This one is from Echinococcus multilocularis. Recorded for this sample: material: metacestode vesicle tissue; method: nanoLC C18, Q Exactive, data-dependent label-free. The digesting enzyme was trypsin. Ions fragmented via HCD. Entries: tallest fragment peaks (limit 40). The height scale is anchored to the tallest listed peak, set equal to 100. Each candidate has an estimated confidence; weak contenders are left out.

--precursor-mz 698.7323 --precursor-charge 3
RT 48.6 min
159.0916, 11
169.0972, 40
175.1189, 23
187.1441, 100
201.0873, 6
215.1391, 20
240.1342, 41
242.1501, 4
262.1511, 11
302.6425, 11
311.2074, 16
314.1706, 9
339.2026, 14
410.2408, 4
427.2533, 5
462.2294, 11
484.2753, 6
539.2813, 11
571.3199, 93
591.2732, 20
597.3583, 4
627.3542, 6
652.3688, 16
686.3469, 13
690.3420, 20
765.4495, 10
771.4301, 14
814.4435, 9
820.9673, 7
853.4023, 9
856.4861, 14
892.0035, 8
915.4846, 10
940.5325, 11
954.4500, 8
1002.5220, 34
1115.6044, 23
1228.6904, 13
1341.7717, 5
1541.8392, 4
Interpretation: TLPAAVAELLLSTKDPLADR
Confidence in the match: 0.99
Molecular formula: C93H160N24O30 | Error: +0.9 ppm | Cleavages seen: 14 of 19 | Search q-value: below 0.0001 | Measured neutral mass: 2093.175 Da
Peak labels: 187.1441 a(2), 571.3199 y(5), 240.1342 internal PAA, 169.0972 internal PA, 1002.5220 y(9), 1115.6044 y(10), 175.1189 y(1), 215.1391 b(2), 856.4861 y(16)^2, 339.2026 internal PAAV, 771.4301 y(14)^2, 1228.6904 y(11), 686.3469 y(6), 940.5325 y(18)^2, 539.2813 internal PAAVAE, 915.4846 y(8), 814.4435 y(7), 314.1706 internal AEL, 892.0035 y(17)^2, 820.9673 y(15)^2, 627.3542 y(18)^3, 201.0873 internal AE, 1341.7717 y(12), 427.2533 internal AELL, 242.1501 internal AAV, 1541.8392 y(14), 410.2408 internal PAAVA